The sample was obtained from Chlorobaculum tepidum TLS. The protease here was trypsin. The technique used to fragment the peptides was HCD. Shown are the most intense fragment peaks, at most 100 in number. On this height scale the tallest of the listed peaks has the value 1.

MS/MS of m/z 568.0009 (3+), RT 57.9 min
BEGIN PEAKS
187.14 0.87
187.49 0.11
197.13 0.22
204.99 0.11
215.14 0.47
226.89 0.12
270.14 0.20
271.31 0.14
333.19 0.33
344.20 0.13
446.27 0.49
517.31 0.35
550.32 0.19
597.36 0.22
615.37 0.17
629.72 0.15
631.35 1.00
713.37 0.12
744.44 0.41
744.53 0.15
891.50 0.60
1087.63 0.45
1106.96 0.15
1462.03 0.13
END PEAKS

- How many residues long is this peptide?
  It has 16 residues.

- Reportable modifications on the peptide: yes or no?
  None.

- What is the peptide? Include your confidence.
  TLVSTLPVFLNALTGR
Assignment confidence: 0.99

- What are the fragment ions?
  {"a2": 187.14, "b2-18": 197.13, "b2": 215.14, "y3": 333.19, "int(PVF)": 344.20, "y4": 446.27, "y5": 517.31, "b6-18": 597.36, "b6": 615.37, "y6": 631.35, "y7": 744.44, "y8": 891.50, "y10": 1087.63}